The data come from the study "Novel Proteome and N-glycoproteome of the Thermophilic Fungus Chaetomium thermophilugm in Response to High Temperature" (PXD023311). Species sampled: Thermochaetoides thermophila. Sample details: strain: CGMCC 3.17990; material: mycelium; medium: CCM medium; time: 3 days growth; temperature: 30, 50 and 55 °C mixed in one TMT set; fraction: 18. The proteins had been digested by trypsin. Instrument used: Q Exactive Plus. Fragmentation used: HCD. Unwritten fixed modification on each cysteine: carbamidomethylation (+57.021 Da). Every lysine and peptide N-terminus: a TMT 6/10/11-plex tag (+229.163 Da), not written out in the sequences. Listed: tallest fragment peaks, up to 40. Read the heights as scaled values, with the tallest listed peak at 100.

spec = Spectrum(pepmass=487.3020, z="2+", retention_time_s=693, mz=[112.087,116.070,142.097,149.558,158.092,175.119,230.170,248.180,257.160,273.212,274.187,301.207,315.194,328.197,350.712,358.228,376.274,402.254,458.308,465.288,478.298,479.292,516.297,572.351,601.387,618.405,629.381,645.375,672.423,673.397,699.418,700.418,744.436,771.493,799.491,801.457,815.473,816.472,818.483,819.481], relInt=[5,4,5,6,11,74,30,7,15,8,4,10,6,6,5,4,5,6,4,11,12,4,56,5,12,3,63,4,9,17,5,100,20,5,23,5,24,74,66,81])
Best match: ATNLAVR [very high, 99%]
Mods: only the fixed ones | Precursor mass error: -2.5 ppm | Taxon: Chaetomium thermophilum | Neutral mass: 972.589 Da | Order not shown by the fragments: none
Interpreted peaks:
175.119  y1
274.187  y2
458.308  y4
572.351  y5
673.397  y6
301.207  b1
402.254  b2
516.297  b3
629.381  b4
700.418  b5
799.491  b6
158.092  y1-NH3
257.160  y2-NH3
328.197  y3-NH3
273.212  a1
601.387  a4
672.423  a5
771.493  a6
478.298  p-H2O++
112.087  Imm-R-NH3
230.170  tag ion